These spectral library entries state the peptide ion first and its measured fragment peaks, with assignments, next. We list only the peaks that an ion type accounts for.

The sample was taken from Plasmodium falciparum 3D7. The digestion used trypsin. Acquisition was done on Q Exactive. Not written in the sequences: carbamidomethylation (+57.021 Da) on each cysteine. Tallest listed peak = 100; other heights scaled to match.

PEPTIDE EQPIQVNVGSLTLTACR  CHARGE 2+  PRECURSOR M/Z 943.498
175.121 10 y1
183.151 64 internal PI-CO
200.141 8 internal QV-CO
211.146 27 internal PI
214.121 4 internal VN
228.136 8 internal QV
240.100 22 b2-H2O
242.152 6 internal IQ
258.111 35 b2
318.126 4 y2-NH3
335.153 8 y2
337.154 13 b3-H2O
339.206 100 internal QPI
342.180 7 internal QVN
355.165 7 b3
406.191 11 y3
438.275 19 internal PIQV
450.239 17 b4-H2O
467.266 4 internal QPIQ
507.240 18 y4
552.320 12 internal PIQVN
578.299 5 b5-H2O
596.312 3 b5
620.324 10 y5
651.388 10 internal PIQVNV
677.369 6 b6-H2O
695.379 4 b6
721.373 18 y6
834.458 11 y7
890.480 3 b8-H2O
921.491 15 y8
960.504 4 y9-H2O
978.513 100 y9
1077.583 29 y10
1174.603 6 y11-NH3
1191.627 95 y11
1290.697 61 y12
1400.746 7 y13-H2O
1401.732 14 y13-NH3
1418.757 47 y13
1531.844 7 y14
1611.870 4 y15-NH3
1628.894 32 y15
Match confidence: 90%

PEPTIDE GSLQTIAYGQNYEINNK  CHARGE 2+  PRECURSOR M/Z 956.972
136.076 29 immonium Y
147.113 17 y1
173.128 12 internal SL-CO
186.087 10 internal GQ
187.144 13 internal TI-CO
201.123 13 internal SL
215.139 13 internal TI
240.134 58 b3-H2O
242.150 43 internal LQ
244.129 15 y2-NH3
258.145 22 b3
261.155 25 y2
278.113 19 internal NY
293.113 10 internal YE
311.171 12 internal SLQ-H2O
325.187 34 internal LQT-H2O
329.182 11 internal SLQ
343.197 11 internal LQT
358.172 21 y3-NH3
368.193 14 b4-H2O
375.198 72 y3
386.202 10 b4
407.156 21 internal NYE
463.193 17 internal YGQN
469.241 25 b5-H2O
487.251 18 b5
488.282 61 y4
582.325 22 b6-H2O
617.326 38 y5
653.360 10 b7-H2O
780.387 23 y6
894.431 27 y7
1022.490 10 y8
1062.486 13 y9-NH3
1079.511 81 y9
1225.547 12 y10-NH3
1242.573 64 y10
1296.585 16 y11-NH3
1313.610 100 y11
1426.694 27 y12
1527.743 23 y13
Match confidence: 99%

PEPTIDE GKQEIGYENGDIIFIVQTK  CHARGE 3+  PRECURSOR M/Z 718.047
172.071 7 internal NG
185.165 13 internal IV-CO
186.123 14 b2
193.097 15 internal GY-CO
200.139 5 internal VQ-CO
213.159 12 internal IV
221.092 11 internal GY
226.082 6 internal EN-H2O
228.134 22 internal VQ
230.149 6 y2-H2O
233.164 34 internal IF-CO
244.093 5 internal EN
248.160 25 y2
258.108 9 internal QE
261.159 41 internal IF
287.098 8 internal NGD
314.183 6 b3
329.181 6 internal VQT
341.218 9 internal IVQ
350.134 4 internal GYE
358.208 24 y3-H2O
360.227 7 internal FIV
371.191 8 internal QEI
374.243 15 internal IIF
376.219 24 y3
416.141 6 internal ENGD
425.213 5 b4-H2O
443.225 13 b4
457.276 5 y4-H2O
473.312 5 internal IFIV
475.287 55 y4
488.286 6 internal FIVQ
528.314 5 a5
538.298 6 b5-H2O
556.308 21 b5
588.371 44 y5
613.329 7 b6
735.438 100 y6
776.392 10 b7
848.523 47 y7
905.435 9 b8
961.606 9 y8
1076.635 4 y9
1133.655 4 y10
1174.501 12 b11-NH3
1191.525 36 b11
1304.609 13 b12
Match confidence: 99%

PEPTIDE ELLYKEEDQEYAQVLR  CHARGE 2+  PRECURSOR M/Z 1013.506
175.119 17 y1
215.139 43 a2
216.098 5 internal DQ-CO
225.124 11 b2-H2O
228.134 4 internal QV
243.134 78 b2
244.093 3 internal DQ
249.160 8 internal LY-CO
271.176 4 y2-NH3
277.155 4 internal LY
288.203 12 y2
292.166 30 internal YK
338.207 13 b3-H2O
356.218 36 b3
387.271 9 y3
421.209 6 internal YKE
491.286 4 a4
515.331 9 y4
519.282 4 b4
534.293 3 internal LYKE
586.367 15 y5
749.430 25 y6
758.409 7 b6-H2O
776.420 9 b6
878.471 15 y7
887.454 3 b7-H2O
948.988 3 y15 2+
989.503 9 y8-NH3
1006.531 49 y8
1020.491 5 b8
1121.560 32 y9
1232.593 6 y10-H2O
1250.602 52 y10
1361.633 12 y11-H2O
1379.644 100 y11
1507.737 82 y12
1652.790 4 y13-H2O
1670.802 47 y13
1783.885 7 y14
Match confidence: 99%

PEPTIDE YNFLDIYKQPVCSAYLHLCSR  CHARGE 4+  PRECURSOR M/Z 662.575
197.128 12 internal PV
201.123 23 internal LD-CO
229.118 17 internal LD
233.164 24 internal FL-CO
234.123 21 internal NF-CO
248.069 5 internal CS
249.159 8 internal IY-CO
250.118 12 a2
251.150 8 internal LH
257.160 6 internal KQ
261.087 27 b2-NH3
261.159 9 internal FL
262.118 9 internal NF
277.154 6 internal IY
278.113 85 b2
292.165 29 internal YK
301.096 8 internal CSA-H2O
319.107 12 internal CSA
325.186 5 internal QPV
342.202 7 internal LDI
357.158 12 internal PVC
376.186 27 internal FLD
392.180 6 internal DIY
408.154 7 b3-NH3
420.224 16 internal YKQ
422.181 31 y3
425.181 19 b3
490.230 6 internal NFLD
515.226 5 internal PVCSA
533.307 6 internal IYKQ
535.265 50 y4
655.296 5 y5-NH3
672.323 100 y5
678.289 5 internal PVCSAY
785.407 43 y6
948.470 43 y7
1019.507 25 y8
1106.539 38 y9
1249.546 7 y10-NH3
1266.570 60 y10
1365.637 17 y11
1462.690 80 y12
1572.738 25 y13-H2O
1590.749 8 y13
1718.842 9 y14
1881.906 6 y15
2110.017 6 y17
Match confidence: 99%